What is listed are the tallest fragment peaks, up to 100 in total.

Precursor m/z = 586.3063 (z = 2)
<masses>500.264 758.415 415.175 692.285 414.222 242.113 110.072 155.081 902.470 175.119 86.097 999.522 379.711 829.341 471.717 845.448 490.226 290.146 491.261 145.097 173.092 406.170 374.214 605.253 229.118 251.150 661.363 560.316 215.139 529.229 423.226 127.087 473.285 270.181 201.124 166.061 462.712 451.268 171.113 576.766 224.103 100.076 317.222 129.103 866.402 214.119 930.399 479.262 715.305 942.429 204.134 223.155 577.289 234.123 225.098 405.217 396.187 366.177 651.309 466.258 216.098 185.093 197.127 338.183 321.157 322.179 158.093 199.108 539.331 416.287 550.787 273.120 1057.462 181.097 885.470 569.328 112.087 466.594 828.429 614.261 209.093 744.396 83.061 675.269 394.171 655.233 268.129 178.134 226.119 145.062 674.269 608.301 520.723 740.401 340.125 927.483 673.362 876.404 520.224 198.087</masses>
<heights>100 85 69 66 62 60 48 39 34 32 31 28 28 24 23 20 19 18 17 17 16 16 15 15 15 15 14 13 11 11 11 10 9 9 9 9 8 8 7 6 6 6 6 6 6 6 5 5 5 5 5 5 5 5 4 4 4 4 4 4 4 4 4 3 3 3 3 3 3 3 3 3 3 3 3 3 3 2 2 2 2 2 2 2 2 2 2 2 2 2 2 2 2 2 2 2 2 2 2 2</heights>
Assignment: ATPGSPTSVGAAR [99%]
Modified residues: none
Bond coverage: 10 of 12
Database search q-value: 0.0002
Protein match: Alpha-1,4-glucosidase (aglA, Q0RPN5)
Location: 536-548
Organism: Frankia alni
Neutral mass: 1170.598 Da
Annotated peaks: {"y1": 175.119, "y4": 374.214, "y5": 473.285, "y6": 560.316, "y7": 661.363, "y8": 758.415, "y8²⁺": 379.711, "y9": 845.448, "y9²⁺": 423.226, "y10": 902.470, "y11": 999.522, "y11²⁺": 500.264, "y12²⁺": 550.787, "b2": 173.092, "y1-NH3": 158.093, "y7-H2O²⁺": 322.179, "y8-H2O": 740.401, "y9-NH3": 828.429, "y9-H2O²⁺": 414.222, "y11-H2O²⁺": 491.261, "b2-H2O": 155.081, "b5-H2O": 396.187, "a2": 145.097, "internal GS": 145.062, "internal TP-CO": 171.113, "internal TP-H2O": 181.097, "internal SP": 185.093, "internal TP": 199.108, "internal PGS-H2O": 224.103, "internal PGS": 242.113, "imm. R-NH3": 112.087}
Likely co-fragmented peptide: IDIHSDAEDR, 2+, precursor 585.77. Ions: b2 229.118, y2 290.146, b4 479.262, y4 490.226, y5 605.253, y6 692.285, y7 829.341, y8 942.429

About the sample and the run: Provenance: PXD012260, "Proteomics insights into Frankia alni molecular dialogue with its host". In terms of species, the sample is from Frankia alni ACN14a. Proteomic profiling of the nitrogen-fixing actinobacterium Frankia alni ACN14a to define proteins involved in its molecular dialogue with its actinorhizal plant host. Protease used: trypsin. MS instrument: Q Exactive.